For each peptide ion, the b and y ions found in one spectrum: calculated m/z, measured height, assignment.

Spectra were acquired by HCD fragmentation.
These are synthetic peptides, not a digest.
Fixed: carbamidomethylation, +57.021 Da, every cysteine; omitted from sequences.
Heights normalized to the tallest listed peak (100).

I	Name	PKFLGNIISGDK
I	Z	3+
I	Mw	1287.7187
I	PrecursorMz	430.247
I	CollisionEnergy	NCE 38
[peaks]
147.113; 31.1 <y_1+> / 226.155; 18.5 <b_2+>
262.140; 23.1 <y_2+> / 319.161; 30.5 <y_3+>
329.190; 2.3 <b_6++> / 373.223; 10.2 <b_3+>
406.193; 100.0 <y_4+> / 486.307; 4.7 <b_4+>
519.277; 38.1 <y_5+> / 543.329; 10.9 <b_5+>
632.361; 3.7 <y_6+> / 657.372; 16.7 <b_6+>
770.456; 5.3 <b_7+>

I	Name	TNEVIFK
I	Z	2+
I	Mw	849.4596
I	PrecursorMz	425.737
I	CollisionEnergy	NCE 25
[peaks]
147.113; 43.5 <y_1+> / 216.098; 49.9 <b_2+>
294.181; 78.4 <y_2+> / 345.140; 18.7 <b_3+>
375.213; 5.2 <y_6++> / 407.265; 68.3 <y_3+>
444.209; 9.8 <b_4+> / 506.334; 38.5 <y_4+>
557.293; 2.8 <b_5+> / 635.376; 100.0 <y_5+>
749.419; 62.0 <y_6+>

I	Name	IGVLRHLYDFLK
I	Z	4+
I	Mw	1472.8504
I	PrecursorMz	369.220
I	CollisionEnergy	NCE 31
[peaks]
147.113; 100.0 <y_1+> / 171.113; 5.7 <b_2+>
260.197; 48.7 <y_2+> / 270.187; 8.9 <b_5++>
338.716; 56.4 <b_6++> / 343.181; 3.2 <y_5++>
395.258; 5.9 <b_7++> / 399.723; 31.9 <y_6++>
402.233; 3.6 <y_9+++> / 407.265; 53.2 <y_3+>
435.256; 12.8 <y_10+++> / 454.263; 46.0 <y_11+++>
468.253; 6.6 <y_7++> / 476.790; 3.3 <b_8++>
522.292; 44.3 <y_4+> / 534.303; 19.0 <b_9++>
539.366; 9.5 <b_5+> / 546.303; 16.8 <y_8++>
602.846; 66.7 <y_9++> / 607.838; 3.2 <b_10++>
676.425; 59.2 <b_6+> / 685.356; 80.2 <y_5+>
789.509; 2.4 <b_7+> / 798.440; 66.7 <y_6+>
935.499; 6.0 <y_7+> / 1067.600; 2.5 <b_9+>